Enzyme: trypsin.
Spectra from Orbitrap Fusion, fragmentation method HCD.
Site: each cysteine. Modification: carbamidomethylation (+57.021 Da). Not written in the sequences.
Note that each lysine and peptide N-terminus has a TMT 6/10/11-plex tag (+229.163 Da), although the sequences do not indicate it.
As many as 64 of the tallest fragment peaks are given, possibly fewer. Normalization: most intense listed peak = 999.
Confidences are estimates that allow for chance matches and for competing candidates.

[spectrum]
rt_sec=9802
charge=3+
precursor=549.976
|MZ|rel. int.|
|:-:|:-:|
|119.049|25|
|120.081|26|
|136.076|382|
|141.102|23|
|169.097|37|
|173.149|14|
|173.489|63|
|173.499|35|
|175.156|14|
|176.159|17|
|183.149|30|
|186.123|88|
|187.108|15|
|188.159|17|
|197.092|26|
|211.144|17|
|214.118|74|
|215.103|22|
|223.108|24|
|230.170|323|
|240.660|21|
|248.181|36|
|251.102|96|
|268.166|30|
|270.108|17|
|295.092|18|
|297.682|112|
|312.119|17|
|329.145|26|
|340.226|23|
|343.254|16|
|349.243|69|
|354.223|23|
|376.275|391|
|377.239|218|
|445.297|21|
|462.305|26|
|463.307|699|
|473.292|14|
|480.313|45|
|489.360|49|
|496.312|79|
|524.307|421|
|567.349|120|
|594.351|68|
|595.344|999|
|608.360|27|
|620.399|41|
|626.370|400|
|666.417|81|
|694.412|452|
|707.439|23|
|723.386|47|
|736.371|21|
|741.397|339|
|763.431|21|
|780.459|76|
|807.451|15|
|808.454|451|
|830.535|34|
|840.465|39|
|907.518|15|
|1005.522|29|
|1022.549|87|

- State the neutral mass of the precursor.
  1646.906 Da. Working: subtract the proton mass 1.00728 from the m/z, then multiply by 3.

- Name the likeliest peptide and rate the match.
    FFAVNVDYSK 99%

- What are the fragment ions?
  120.081 = immonium F, 136.076 = immonium Y, 186.123 = internal-VN-CO, 187.108 = internal-VD-CO, 214.118 = internal-VN, 215.103 = internal-VD, 223.108 = internal-YS-CO, 230.170 = intact tag, 251.102 = internal-YS, 329.145 = internal-NVD, 349.243 = a1, 376.275 = y1, 377.239 = b1, 445.297 = y2-H2O, 463.307 = y2, 496.312 = a2, 524.307 = b2, 567.349 = a3, 595.344 = b3, 608.360 = y3-H2O, 626.370 = y3, 666.417 = a4, 694.412 = b4, 723.386 = y4-H2O, 741.397 = y4, 780.459 = a5, 808.454 = b5, 840.465 = y5, 907.518 = b6, 1005.522 = b7-NH3, 1022.549 = b7
Likely interfering peptide: IHNLIPIMLK (3+, m/z 550.69): 480.313 = b2, 489.360 = y2, 594.351 = b3, 620.399 = y3, 707.439 = b4, 830.535 = y5